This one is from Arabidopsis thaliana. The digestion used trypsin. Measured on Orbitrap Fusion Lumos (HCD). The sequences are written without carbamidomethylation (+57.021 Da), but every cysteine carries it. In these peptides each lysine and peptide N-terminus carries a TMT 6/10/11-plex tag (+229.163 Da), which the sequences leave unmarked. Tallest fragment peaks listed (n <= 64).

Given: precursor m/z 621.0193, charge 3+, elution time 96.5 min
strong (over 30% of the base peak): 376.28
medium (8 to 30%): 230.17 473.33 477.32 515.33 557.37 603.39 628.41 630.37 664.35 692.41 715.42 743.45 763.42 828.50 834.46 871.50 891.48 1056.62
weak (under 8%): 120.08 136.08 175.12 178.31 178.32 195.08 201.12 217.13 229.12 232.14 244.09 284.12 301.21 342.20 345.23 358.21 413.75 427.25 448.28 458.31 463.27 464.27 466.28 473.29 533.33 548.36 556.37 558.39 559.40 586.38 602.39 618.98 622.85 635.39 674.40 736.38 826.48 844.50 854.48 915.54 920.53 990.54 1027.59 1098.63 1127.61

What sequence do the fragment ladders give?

Precursor m/z 621.0193, charge 3+, neutral mass 1860.036 Da.

The y ladder begins at 19.018 (water plus a proton) and is read from the C-terminus:
y1 175.12: +156.10 = R
y2 232.14: +57.02 = G
y3 345.23: +113.09 = L/I
y4 458.31: +113.08 = L/I
y5 515.33: +57.02 = G
y6 628.41: +113.08 = L/I
y7 743.45: +115.04 = D
y8 871.50: +128.05 = Q
y(n) 1027.59: +156.09 = possibly R, or G + V (order not shown)
y(n) 1098.63: +71.04 = A
MH+ exceeds the last y ion by 762.41, corresponding to a gap of unknown composition

We read the b series from the N-terminus, starting from a proton (1.007):
b2 448.28: +447.27 = possibly A + F, after taking off the terminal +229.16 (order not shown)
b4 664.35: +216.07 = possibly D + T, or E + S (order not shown)
b5 763.42: +99.07 = V
b6 834.46: +71.04 = A
b7 891.48: +57.02 = G
b8 990.54: +99.06 = V

Combined: [447.27 Da][216.07 Da]VAGVQDLGLLGR. These steps give only the mass of each gap. L = Leu or Ile.

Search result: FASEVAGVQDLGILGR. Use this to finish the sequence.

447.27 Da is [TMT6plex]-FA, whose residues add up to 447.268.
216.07 Da is SE, whose residues add up to 216.075.
The peptide's calculated mass is 1860.031 Da.

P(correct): 99%
Peak identities: 120.08: imm F, 175.12: y1, 230.17: tag ion, 232.14: y2, 345.23: y3, 427.25: y8-18^2, 448.28: b2, 458.31: y4, 515.33: y5, 628.41: y6, 664.35: b4, 743.45: y7, 763.42: b5, 834.46: b6, 854.48: y8-17, 871.50: y8, 891.48: b7, 990.54: b8, 1027.59: y10, 1098.63: y11
Likely interfering peptide: SGVLEIIDIGSATK (3+), giving 376.28: y1, 473.29: b3, 477.32: y2, 548.36: y3, 586.38: b4, 635.39: y4, 692.41: y5, 715.42: b5, 828.50: b6, 920.53: y7, 1056.62: b8